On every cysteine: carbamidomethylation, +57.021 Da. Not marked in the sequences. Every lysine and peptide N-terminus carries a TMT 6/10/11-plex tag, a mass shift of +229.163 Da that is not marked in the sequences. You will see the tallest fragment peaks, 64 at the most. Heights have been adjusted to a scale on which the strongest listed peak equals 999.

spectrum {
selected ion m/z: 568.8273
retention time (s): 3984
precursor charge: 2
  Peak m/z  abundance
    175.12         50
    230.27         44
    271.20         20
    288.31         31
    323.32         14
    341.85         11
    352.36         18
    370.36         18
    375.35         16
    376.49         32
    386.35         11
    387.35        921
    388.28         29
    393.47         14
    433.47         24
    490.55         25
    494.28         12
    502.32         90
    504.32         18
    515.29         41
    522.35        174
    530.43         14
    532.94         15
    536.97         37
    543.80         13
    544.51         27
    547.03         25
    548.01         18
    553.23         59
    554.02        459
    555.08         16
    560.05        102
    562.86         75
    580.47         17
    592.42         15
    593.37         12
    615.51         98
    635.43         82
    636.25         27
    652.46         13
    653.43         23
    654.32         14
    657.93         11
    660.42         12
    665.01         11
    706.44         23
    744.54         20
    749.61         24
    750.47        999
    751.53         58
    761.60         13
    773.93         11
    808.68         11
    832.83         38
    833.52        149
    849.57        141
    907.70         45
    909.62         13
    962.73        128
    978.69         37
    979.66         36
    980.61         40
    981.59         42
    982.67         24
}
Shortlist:
1. YEIN[Deamidated]VLR: high
Modified residues: deamidation on N4; Theoretical neutral mass: 1135.6440 Da; Precursor error: -3.5 ppm; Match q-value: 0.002; Protein: Troponin T, cardiac muscle (Tnnt2, P50752); Location: 272-278; Observed mass: 1135.640 Da
Peak assignments: 175.12 is y1 | 271.20 is y2-NH3 | 288.31 is y2 | 387.35 is y3 | 388.28 is y3 isotope | 502.32 is y4 | 522.35 is b2 | 560.05 is precursor-H2O^2 | 615.51 is y5 | 635.43 is b3 | 636.25 is b3 isotope | 744.54 is y6 | 750.47 is b4 | 751.53 is b4 isotope | 849.57 is b5 | 962.73 is b6

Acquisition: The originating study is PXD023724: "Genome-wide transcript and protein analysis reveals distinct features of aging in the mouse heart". The sample was prepared from Mus musculus. The sample: strain: Diversity Outbred; material: heart; mixed in run: 10 mice of ages 6, 12 and 18 months, both sexes. The proteins underwent trypsin digestion. Instrument used: Orbitrap Fusion. Fragmentation used: CID. Fragment m/z values are accurate only to about 0.5.